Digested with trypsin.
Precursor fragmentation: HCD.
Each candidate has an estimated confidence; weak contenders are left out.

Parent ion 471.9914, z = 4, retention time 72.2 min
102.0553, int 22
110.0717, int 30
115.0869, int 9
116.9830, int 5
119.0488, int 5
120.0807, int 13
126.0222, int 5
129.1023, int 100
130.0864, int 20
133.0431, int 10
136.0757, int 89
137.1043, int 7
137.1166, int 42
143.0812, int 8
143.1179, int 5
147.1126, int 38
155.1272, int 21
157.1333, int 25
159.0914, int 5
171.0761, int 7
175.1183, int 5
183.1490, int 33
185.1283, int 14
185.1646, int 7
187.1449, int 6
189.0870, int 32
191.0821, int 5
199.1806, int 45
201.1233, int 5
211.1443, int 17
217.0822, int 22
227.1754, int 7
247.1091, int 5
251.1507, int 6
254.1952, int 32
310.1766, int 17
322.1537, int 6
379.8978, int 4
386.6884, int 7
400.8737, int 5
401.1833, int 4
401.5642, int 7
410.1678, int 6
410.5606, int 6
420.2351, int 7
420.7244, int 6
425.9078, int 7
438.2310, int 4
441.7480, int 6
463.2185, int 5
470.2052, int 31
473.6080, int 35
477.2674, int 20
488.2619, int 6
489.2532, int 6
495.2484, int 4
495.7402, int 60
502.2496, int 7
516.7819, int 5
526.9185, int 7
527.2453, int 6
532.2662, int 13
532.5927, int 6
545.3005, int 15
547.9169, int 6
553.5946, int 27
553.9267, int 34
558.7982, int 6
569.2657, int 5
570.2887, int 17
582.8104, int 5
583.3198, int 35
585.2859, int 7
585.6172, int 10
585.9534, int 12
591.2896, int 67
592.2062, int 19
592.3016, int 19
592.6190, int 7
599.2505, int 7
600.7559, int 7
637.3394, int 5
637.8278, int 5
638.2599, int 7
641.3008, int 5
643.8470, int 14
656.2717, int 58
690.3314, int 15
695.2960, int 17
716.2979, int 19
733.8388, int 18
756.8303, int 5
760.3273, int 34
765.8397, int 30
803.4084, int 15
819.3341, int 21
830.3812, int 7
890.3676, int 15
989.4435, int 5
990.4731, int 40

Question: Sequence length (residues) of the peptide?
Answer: Its length is 15 residues.

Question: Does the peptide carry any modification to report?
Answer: Yes, report oxidation on M5 and carbamidomethylation on C13.

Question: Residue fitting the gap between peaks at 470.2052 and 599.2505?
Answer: Subtraction gives 129.0453, which matches the residue mass of glutamate (E) (129.0426).

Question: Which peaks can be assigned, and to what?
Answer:
m/z 102.0553: immonium E
m/z 110.0717: immonium H
m/z 129.1023: y1-H2O
m/z 130.0864: y1-NH3
m/z 133.0431: immonium C(cam)
m/z 136.0757: immonium Y
m/z 147.1126: y1
m/z 199.1806: a2
m/z 227.1754: b2
m/z 310.1766: y2
m/z 410.1678: y6++
m/z 410.5606: b10+++
m/z 470.2052: y3
m/z 553.5946: y13+++
m/z 553.9267: y13+++ isotope
m/z 591.2896: y14+++
m/z 599.2505: y4
m/z 638.2599: y5-H2O
m/z 643.8470: b11++
m/z 656.2717: y5
m/z 716.2979: y11++
m/z 733.8388: y12-CH4SO++
m/z 756.8303: y12-H2O++
m/z 765.8397: y12++
m/z 819.3341: y6
m/z 890.3676: y7

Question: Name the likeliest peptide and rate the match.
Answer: IIKVM[+15.9949]KHEAYGEC[+57.0215]YK
Confidence in the match: firm

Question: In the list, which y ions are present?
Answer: y1, y2, y3, y4, y5, y6, y7, y11, y12, y13 and y14.

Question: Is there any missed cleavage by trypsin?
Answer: Cleavage was missed after K3 and K6, for a total of 2.